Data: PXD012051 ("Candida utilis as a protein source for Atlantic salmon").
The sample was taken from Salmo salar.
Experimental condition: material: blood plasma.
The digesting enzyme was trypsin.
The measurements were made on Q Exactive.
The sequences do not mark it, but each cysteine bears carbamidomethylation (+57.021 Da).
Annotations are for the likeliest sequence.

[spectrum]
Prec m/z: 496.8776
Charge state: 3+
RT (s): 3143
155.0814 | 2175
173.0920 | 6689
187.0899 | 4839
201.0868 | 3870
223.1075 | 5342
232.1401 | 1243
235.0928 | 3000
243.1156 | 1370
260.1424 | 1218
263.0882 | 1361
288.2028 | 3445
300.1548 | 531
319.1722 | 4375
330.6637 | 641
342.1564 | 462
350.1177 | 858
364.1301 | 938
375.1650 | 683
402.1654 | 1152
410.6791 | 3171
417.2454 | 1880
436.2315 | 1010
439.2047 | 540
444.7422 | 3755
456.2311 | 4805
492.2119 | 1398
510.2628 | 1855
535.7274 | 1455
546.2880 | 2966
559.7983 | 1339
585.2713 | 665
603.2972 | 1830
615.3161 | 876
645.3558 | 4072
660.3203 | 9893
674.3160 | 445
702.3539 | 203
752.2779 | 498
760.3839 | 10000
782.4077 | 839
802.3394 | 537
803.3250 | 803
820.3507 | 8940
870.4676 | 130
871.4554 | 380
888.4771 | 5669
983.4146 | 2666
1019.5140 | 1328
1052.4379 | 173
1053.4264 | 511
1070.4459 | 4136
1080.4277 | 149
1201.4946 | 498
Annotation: {"y2": 232.1401, "internal MM-CO": 235.0928, "a3": 260.1424, "internal MM": 263.0882, "y3": 319.1722, "y6²⁺": 330.6637, "internal GFH": 342.1564, "internal MMS": 350.1177, "y7-NH3²⁺": 402.1654, "y7²⁺": 410.6791, "y4-NH3": 439.2047, "y4": 456.2311, "y8²⁺": 492.2119, "y9²⁺": 535.7274, "y5": 603.2972, "y6": 660.3203, "y7-H2O": 802.3394, "y7-NH3": 803.3250, "y7": 820.3507, "y8": 983.4146, "y9-H2O": 1052.4379, "y9-NH3": 1053.4264, "y9": 1070.4459, "y10": 1201.4946}
Putative IDs:
1. GVMMSYCGFHSGR, 0.99
Mods: only the fixed ones; Chemical formula: C62H93N19O18S3; Calculated monoisotopic mass: 1487.6108 Da; Mass error: +0.1 ppm; Explained intensity: 45%; From protein: Complement component C6 (CO6, C0H9G0); Protein's organism: Salmo salar; Neutral mass: 1487.611 Da